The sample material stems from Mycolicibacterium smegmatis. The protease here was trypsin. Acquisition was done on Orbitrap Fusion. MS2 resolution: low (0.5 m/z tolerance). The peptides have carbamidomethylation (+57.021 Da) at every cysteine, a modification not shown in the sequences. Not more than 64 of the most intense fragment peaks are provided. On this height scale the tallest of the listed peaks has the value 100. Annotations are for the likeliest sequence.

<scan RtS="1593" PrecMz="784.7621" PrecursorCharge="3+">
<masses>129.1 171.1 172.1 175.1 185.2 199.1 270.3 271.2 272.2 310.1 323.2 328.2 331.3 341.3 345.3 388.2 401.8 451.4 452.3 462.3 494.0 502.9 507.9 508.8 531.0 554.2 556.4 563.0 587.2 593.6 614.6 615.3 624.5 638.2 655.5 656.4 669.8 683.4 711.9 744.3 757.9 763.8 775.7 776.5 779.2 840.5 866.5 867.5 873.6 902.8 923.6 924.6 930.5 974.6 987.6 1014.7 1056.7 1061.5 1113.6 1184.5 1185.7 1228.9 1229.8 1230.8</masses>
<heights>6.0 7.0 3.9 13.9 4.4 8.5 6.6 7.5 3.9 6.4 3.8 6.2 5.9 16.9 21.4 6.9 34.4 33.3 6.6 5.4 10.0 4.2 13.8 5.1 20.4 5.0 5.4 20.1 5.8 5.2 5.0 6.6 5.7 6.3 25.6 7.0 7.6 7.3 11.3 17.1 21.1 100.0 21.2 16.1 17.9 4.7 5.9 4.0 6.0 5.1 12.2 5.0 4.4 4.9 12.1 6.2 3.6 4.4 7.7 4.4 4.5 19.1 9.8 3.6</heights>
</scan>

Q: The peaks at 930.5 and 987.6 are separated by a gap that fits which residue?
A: With a residue mass of 57.0, glycine (G) matches the gap of 57.1.

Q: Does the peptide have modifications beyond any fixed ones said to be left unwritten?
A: Yes; oxidation on M16.

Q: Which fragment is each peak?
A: 401.8 (b8^2+ or y7^2+), 451.4 (b9^2+), 655.5 (y6), 345.3 (b7^2+), 563.0 (y10^2+), 1228.9 (b12), 779.2 (parent-H2O^3+), 341.3 (b3), 175.1 (y1), 507.9 (b10^2+), 987.6 (y9), 711.9 (b14^2+), 1229.8 (b12 isotope), 683.4 (b13^2+), 656.4 (y6 isotope), 171.1 (b3^2+), 1014.7 (b10), 328.2 (y6^2+), 873.6 (a9), 840.5 (b16-H2O^2+), 930.5 (y8), 185.2 (b2), 323.2 (b3-H2O)

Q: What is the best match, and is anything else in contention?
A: AIRPGGHLVIVDHGKM[+15.9949]PPNATR - 99%

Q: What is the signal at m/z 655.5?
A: It is y6 at m/z 655.5: the last 6 residues (PPNATR), charge 1+.